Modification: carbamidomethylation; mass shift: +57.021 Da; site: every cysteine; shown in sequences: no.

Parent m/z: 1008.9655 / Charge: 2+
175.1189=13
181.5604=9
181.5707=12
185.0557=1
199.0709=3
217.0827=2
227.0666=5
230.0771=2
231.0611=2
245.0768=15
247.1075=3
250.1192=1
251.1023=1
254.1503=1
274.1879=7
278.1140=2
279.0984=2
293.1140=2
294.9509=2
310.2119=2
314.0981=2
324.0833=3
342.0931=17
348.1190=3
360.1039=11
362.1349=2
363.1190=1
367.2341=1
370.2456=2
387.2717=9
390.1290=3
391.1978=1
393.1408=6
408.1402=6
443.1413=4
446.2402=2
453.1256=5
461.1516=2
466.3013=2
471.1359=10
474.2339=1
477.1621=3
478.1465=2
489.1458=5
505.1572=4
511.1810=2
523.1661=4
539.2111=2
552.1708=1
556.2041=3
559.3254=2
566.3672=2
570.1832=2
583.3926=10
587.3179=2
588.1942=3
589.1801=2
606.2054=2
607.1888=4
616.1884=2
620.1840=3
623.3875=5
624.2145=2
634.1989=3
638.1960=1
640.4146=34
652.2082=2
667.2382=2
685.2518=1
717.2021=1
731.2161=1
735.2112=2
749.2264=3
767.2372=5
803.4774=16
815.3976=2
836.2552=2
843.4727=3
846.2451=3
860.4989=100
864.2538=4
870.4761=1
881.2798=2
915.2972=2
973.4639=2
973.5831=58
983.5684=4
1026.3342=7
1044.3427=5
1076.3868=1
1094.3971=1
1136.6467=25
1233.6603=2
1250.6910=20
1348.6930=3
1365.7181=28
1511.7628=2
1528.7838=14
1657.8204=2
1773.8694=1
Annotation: 175.1189 y1 | 217.0827 a2 | 227.0666 b2-18 | 230.0771 int. DN | 231.0611 int. DD | 245.0768 b2 | 250.1192 int. NY-28 | 251.1023 int. YD-28 | 254.1503 int. GPV | 274.1879 y2 | 278.1140 int. NY | 279.0984 int. YD | 293.1140 int. EY | 310.2119 int. PVL | 342.0931 b3-18 | 360.1039 b3 | 367.2341 int. GPVL | 370.2456 y3-17 | 387.2717 y3 | 390.1290 int. DEY-18 | 391.1978 int. NYI | 393.1408 int. YDN | 408.1402 int. DEY | 461.1516 a4 | 471.1359 b4-18 | 489.1458 b4 | 523.1661 int. DDEY | 556.2041 int. YDNY | 566.3672 y5-17 | 583.3926 y5 | 623.3875 y6-17 | 624.2145 a5 | 634.1989 b5-18 | 640.4146 y6 | 652.2082 b5 | 749.2264 b6-18 | 767.2372 b6 | 803.4774 y7 | 843.4727 y8-17 | 860.4989 y8 | 864.2538 b7-17 | 881.2798 b7 | 973.5831 y9 | 1026.3342 b8-18 | 1044.3427 b8 | 1136.6467 y10 | 1233.6603 y11-17 | 1250.6910 y11 | 1348.6930 y12-17 | 1365.7181 y12 | 1511.7628 y13-17 | 1528.7838 y13 | 1657.8204 y14
Likeliest peptide: EDDEYDNYIGYGPVLVR
ID confidence: very strong, 99%
Lower-ranked matches: none
Elemental formula: C90H129N21O32
Calculated monoisotopic mass: 2015.9113 Da
Precursor error: +2.6 ppm
Matched intensity: 81%
Cleavages seen: 14 of 16
Protein: Cytochrome c peroxidase, mitochondrial (CCP1, P00431)
Species: Saccharomyces cerevisiae
Measured neutral mass: 2015.916 Da
Order not fixed by the main ion series: E1-D2, P13-V14

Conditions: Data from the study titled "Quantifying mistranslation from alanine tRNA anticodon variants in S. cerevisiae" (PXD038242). The sample under study is from Saccharomyces cerevisiae. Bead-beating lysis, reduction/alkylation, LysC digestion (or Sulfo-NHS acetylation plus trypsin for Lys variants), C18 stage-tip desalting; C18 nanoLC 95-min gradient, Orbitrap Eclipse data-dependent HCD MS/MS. Experimental condition: material: cells; medium: medium lacking leucine and uracil. Digestion protease: trypsin. Acquisition details: instrument Orbitrap Eclipse, fragmentation HCD.